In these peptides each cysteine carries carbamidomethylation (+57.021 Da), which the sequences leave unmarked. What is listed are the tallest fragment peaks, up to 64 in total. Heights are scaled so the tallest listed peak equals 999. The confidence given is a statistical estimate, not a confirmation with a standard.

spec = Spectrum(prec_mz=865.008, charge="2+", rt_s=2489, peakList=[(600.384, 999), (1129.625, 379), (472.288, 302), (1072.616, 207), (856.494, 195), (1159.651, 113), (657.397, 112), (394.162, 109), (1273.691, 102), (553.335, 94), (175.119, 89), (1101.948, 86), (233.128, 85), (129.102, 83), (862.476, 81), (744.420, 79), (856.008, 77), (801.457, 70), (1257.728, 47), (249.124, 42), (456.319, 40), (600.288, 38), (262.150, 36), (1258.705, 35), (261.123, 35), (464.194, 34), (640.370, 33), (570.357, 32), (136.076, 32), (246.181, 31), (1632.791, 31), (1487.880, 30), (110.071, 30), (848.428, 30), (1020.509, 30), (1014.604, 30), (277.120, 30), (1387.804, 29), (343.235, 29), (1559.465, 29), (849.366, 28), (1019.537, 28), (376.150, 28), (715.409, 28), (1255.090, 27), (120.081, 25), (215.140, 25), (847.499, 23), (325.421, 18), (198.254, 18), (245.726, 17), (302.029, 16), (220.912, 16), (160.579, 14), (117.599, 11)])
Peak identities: 120.081 = imm F | 175.119 = y1 | 215.140 = internal LT | 262.150 = y2 | 343.235 = b3 | 456.319 = b4 | 472.288 = y4 | 553.335 = b5-NH3 | 570.357 = b5 | 600.384 = y5 | 640.370 = b6-NH3 | 657.397 = b6 | 715.409 = y6 | 744.420 = y13^2 | 856.008 = p-H2O^2 | 856.494 = p-NH3^2 | 862.476 = y7 | 1014.604 = b9 | 1072.616 = y9 | 1129.625 = b10 | 1159.651 = y10 | 1257.728 = b11 | 1273.691 = y11
Call: KLTLNSPIFDKPLSR
Posterior probability: 99%
Mods: none | Chemical formula: C79H133N21O22 | Backbone bonds with an ion: 11 of 14 | Protein: Cyclin-dependent kinase 16 (CDK16, Q00536) | Protein positions: 133-147 | Organism: Homo sapiens | Precursor neutral mass: 1728.001 Da | Order not shown by the fragments: K1-L2, P7-I8, P12-L13

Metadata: Sample origin: Homo sapiens. MS2 fragmentation method: HCD.